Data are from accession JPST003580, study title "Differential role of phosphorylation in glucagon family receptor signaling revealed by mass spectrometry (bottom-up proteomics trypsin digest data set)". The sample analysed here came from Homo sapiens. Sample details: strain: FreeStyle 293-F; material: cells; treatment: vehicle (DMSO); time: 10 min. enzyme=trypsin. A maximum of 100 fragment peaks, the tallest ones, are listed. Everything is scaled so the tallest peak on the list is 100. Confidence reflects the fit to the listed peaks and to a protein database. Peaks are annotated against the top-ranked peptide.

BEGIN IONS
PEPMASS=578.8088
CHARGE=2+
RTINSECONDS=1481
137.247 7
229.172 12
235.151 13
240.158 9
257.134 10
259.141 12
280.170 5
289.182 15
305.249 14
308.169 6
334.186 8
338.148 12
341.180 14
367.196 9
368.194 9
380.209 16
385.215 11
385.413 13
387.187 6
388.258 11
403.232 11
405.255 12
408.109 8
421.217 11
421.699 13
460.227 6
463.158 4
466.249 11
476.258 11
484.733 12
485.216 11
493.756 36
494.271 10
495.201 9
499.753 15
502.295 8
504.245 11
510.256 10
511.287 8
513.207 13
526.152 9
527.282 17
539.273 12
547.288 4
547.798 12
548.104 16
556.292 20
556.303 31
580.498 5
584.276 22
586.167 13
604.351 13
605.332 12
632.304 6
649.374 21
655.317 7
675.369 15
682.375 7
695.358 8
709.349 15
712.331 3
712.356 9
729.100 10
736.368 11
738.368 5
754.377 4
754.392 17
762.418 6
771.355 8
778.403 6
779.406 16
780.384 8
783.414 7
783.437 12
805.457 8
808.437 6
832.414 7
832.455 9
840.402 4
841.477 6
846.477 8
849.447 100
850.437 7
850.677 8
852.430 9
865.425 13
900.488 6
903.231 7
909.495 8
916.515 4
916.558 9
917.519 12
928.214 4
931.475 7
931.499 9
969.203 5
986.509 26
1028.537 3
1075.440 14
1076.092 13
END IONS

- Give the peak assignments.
  403.232 y(3) +QQK; 502.295 y(4) +V; 649.374 y(5) +F; 778.403 y(6) +E; 849.447 y(7) +A; 986.509 y(8) +H; 493.756 y(8)++; 308.169 b(2) +(+57.02)-IH; 655.317 b(5) +AEF; 754.392 b(6) +V; 832.414 y(7)-NH3; 736.368 b(6)-H2O; 865.425 b(7)-NH3; 338.148 HAE internal; 485.216 HAEF internal; 504.245 EFVQ internal

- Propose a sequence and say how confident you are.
  (+57.02)-IHAEFVQQK 0.85 / another sequence or form 0.15

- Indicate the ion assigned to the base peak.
  m/z 849.447 is assigned as y(7), that is, the last 7 residues (AEFVQQK), charge 1+.

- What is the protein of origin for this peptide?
  E3 ubiquitin-protein ligase TRIM21 (TRIM21, P19474), residues 178 to 186.

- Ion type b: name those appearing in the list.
  b2, b5 and b6.